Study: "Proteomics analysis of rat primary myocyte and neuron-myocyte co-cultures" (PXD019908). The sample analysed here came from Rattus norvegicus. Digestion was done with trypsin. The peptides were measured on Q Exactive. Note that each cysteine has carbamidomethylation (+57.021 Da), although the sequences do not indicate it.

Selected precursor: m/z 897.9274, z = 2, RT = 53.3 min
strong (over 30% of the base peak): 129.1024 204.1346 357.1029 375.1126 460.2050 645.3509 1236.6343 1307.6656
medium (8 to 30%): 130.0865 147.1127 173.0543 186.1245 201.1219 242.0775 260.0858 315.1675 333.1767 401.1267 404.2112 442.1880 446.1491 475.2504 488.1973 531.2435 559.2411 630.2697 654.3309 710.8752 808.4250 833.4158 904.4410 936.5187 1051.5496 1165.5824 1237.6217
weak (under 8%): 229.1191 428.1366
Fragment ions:
  147.1127 y1
  204.1346 y2
  333.1767 y3
  404.2112 y4
  475.2504 y5
  645.3509 y7
  808.4250 y8
  936.5187 y9
  1051.5496 y10
  1165.5824 y11
  1236.6343 y12
  1307.6656 y13
  654.3309 y13²⁺
  710.8752 y14²⁺
  173.0543 b2
  260.0858 b3
  375.1126 b4
  488.1973 b5
  559.2411 b6
  630.2697 b7
  129.1024 y1-H2O
  130.0865 y1-NH3
  186.1245 y2-H2O
  315.1675 y3-H2O
  242.0775 b3-H2O
  357.1029 b4-H2O
  460.2050 a5
  531.2435 a6
  201.1219 internal-DI-CO
  229.1191 internal-DI
Peptide: DGSDIAANDKYGLAAEGK, probability 0.99
PTMs: none
Bond coverage: 15 of 17
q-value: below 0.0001
From protein: Myosin-binding protein C, cardiac-type (Mybpc3, P56741)
Position in protein: 45-62
Order not fixed by the main ion series: D1-G2, G12-L13